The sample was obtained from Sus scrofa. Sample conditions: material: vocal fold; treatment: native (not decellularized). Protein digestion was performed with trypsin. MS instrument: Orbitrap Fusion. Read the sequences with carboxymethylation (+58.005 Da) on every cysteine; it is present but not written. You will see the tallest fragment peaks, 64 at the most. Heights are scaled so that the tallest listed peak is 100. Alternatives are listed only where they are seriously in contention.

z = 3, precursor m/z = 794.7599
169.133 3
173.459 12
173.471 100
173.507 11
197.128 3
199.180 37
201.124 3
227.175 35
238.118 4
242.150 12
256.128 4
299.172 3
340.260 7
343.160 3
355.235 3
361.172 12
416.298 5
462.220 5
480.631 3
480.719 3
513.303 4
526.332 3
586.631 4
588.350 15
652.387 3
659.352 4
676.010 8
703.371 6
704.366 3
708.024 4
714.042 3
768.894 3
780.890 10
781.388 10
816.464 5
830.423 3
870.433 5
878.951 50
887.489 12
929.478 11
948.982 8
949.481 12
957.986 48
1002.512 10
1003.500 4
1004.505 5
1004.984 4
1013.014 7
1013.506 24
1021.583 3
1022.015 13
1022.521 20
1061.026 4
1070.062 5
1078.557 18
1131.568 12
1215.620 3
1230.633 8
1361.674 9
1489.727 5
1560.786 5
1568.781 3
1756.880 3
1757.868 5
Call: ILLQGTPVAQMVEDAIDGDRLK (confidence 99%)
PTMs: none
Formula: C103H176N28O34S
Explained intensity: 66%
Backbone bonds with an ion: 17 of 21
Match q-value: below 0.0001
Annotation: [(878.951, "y16 2+"), (957.986, "y18 2+"), (199.180, "a2"), (227.175, "b2"), (1013.506, "y19-NH3 2+"), (1022.521, "y19 2+ M+1"), (1078.557, "y20 2+"), (588.350, "y5"), (1022.015, "y19 2+"), (949.481, "y18-NH3 2+"), (1131.568, "y10"), (242.150, "internal LQ"), (887.489, "y8"), (929.478, "y17 2+"), (1002.512, "y9"), (781.388, "y14 2+ M+1"), (780.890, "y14 2+"), (1361.674, "y12"), (1230.633, "y11"), (948.982, "y18-H2O 2+"), (1013.014, "y19-H2O 2+"), (340.260, "b3"), (703.371, "y6"), (816.464, "y7"), (870.433, "y16-NH3 2+"), (416.298, "y3"), (1560.786, "y14"), (1489.727, "y13"), (256.128, "internal GTP"), (238.118, "internal GTP-H2O"), (299.172, "internal LQG"), (355.235, "internal LLQ"), (169.133, "internal PV-CO"), (830.423, "y15 2+"), (1756.880, "y16"), (197.128, "internal PV")]